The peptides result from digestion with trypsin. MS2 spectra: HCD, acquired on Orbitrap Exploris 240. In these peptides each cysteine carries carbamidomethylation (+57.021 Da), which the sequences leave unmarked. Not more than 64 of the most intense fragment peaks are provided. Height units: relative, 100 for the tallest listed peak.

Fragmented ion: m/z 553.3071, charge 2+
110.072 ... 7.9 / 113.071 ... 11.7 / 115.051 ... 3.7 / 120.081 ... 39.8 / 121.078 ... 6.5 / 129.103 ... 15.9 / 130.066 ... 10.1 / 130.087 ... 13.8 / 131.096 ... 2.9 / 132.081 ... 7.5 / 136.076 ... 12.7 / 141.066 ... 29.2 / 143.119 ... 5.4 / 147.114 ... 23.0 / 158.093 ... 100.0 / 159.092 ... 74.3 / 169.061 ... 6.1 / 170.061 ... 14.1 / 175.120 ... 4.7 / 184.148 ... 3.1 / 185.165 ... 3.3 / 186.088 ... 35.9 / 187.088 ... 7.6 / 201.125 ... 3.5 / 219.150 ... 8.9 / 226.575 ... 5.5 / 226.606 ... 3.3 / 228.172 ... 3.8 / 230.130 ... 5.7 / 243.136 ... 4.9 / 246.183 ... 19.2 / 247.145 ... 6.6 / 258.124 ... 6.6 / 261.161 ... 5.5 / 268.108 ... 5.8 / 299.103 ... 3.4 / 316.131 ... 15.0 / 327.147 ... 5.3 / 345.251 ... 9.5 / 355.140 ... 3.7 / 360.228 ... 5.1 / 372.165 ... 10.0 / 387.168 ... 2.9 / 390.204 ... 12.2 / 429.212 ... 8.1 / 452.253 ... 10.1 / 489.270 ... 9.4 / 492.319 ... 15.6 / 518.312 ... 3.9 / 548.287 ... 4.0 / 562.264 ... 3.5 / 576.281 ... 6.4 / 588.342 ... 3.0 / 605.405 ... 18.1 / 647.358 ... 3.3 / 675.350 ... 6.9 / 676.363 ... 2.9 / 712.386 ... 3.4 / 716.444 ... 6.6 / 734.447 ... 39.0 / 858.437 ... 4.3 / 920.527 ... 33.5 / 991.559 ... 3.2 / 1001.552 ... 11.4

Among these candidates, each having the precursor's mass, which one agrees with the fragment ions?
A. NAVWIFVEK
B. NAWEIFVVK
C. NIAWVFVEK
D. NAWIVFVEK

B = NAWEIFVVK.

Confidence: 99%
Peak annotations: {"y1": 147.114, "y2": 246.183, "y3": 345.251, "y4": 492.319, "y5": 605.405, "y6": 734.447, "y7": 920.527, "y8": 991.559, "b2": 186.088, "b3": 372.165, "y1-18": 129.103, "y1-17": 130.087, "y2-18": 228.172, "y7-17^2+": 452.253, "b2-17": 169.061, "b3-17": 355.140, "a2": 158.093, "internal-FV-28": 219.150, "internal-AW-28": 230.130, "internal-EI": 243.136, "internal-FV": 247.145, "internal-AW": 258.124, "internal-IF": 261.161, "internal-WE": 316.131, "internal-IFV": 360.228, "internal-AWE": 387.168, "internal-EIF": 390.204, "internal-WEI": 429.212, "internal-EIFV": 489.270, "internal-WEIF": 576.281, "Imm-F": 120.081, "Imm-W": 159.092}